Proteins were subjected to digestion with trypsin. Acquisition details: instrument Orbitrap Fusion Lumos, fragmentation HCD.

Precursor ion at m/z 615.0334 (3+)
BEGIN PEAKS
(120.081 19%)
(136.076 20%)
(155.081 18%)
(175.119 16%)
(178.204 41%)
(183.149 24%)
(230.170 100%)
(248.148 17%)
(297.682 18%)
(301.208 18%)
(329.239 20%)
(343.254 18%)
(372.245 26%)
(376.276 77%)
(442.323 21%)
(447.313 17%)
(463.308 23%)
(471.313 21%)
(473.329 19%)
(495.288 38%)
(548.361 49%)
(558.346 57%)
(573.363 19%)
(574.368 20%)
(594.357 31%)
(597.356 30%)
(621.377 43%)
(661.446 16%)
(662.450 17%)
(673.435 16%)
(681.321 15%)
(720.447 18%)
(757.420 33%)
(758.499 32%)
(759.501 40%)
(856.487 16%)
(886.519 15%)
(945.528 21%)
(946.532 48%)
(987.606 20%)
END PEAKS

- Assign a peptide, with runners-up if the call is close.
  [TMT6plex]-GAHVYVPGIVSASK[TMT6plex]
Confidence: very high, 99%

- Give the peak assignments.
  230.17 tag ion; 376.28 y1; 621.38 y4; 495.29 b3; 757.42 b5; 594.36 b4; 463.31 y2; 987.61 y8; 136.08 Y immonium; 297.68 b4++; 720.45 y5; 248.15 b3++; 856.49 b6
Likely interfering peptide: [TMT6plex]-VIMVTGDHPITAK[TMT6plex], 3+, precursor 614.03. Ions: 442.32 b2; 447.31 y2; 548.36 y3; 573.36 b3; 661.45 y4; 758.50 y5; 945.53 b7